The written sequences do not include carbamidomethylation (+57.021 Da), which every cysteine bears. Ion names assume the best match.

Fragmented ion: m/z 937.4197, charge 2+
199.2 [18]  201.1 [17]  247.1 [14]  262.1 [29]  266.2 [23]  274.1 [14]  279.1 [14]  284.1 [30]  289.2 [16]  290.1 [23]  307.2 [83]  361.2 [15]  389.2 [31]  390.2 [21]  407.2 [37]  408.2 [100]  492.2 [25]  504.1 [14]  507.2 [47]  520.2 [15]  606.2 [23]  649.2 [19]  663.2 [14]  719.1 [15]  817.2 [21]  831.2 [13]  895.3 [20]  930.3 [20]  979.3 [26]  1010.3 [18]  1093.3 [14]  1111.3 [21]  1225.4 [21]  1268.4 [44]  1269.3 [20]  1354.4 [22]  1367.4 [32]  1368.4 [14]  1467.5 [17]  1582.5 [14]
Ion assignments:
ion	m/z
b2-H2O	274.1
y2	307.2
b3-H2O	389.2
b3	407.2
y3	408.2
a4	492.2
y4	507.2
b4	520.2
y5	606.2
b5	649.2
y7	895.3
b8	979.3
y8	1010.3
y9-H2O	1093.3
y9	1111.3
y10	1225.4
b10	1268.4
b10 isotope	1269.3
y11	1354.4
b11	1367.4
b11 isotope	1368.4
y12	1467.5
y13	1582.5
Call: KYDIENTDCEVVTCK - 99%
PTMs: only the fixed ones; Error: +0.8 ppm; Intensity explained: 68%; Bonds covered: 11 of 14

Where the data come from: Biological source: Plasmodium berghei anka. Formaldehyde-fixed parasites lysed in RIPA, anti-HA magnetic bead immunoprecipitation, on-bead urea reduction/alkylation and trypsin digestion, C18 desalting; nanoLC-ESI-MS/MS DDA on Q Exactive Plus or Orbitrap Fusion Lumos, 90 min C18 gradient. Sample details: strain: ANKA; extract: anti-HA co-immunoprecipitation. Fragment tolerance: 0.5 m/z.